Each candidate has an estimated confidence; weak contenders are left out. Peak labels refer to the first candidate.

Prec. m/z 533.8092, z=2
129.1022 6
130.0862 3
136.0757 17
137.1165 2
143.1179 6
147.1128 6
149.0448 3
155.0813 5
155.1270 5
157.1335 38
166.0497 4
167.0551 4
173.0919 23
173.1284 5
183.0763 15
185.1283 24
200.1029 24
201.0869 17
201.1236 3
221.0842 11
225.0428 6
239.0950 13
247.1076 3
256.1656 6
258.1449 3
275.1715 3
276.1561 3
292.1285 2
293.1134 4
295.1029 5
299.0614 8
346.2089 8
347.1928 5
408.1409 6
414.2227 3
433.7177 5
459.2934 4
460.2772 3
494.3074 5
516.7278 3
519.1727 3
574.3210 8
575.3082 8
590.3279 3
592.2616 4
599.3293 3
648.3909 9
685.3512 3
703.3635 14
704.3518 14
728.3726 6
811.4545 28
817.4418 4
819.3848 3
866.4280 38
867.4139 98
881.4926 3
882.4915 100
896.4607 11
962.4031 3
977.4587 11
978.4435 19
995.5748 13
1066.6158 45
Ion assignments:
155.1270 → y1 +K[+8.0142]
648.3909 → y5
811.4545 → y6 +Y
882.4915 → y7 +A
995.5748 → y8 +L
185.1283 → b2 +AL
256.1656 → b3 +A
137.1165 → y1-H2O
157.1335 → a2
1066.6158 → precursor
136.0757 → immonium Y
Putative peptide: ALAYDK[+8.0142]LEK[+8.0142]
Certainty: 0.98
Runners-up: none in contention
PTMs: a heavy SILAC label on K6 and a heavy SILAC label on K9
Chemical formula: C36[13C]12H79N7[15N]4O15
Precursor mass error: -0.2 ppm
Matched intensity: 37%
Bond coverage: 5 of 8
Protein's organism: Homo sapiens
Precursor neutral mass: 1065.604 Da

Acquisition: The sample originates from Homo sapiens. Recorded for this sample: strain: Jurkat T cells with heavy-labelled Raji B cells; material: PD-1-OST affinity-purified complexes from cell lysate; extract: Strep-Tactin affinity purification. The proteins underwent trypsin digestion. Instrument for these spectra: Orbitrap Fusion Lumos. Processing: isotope clusters collapsed and converted to charge 1; other peaks left as measured.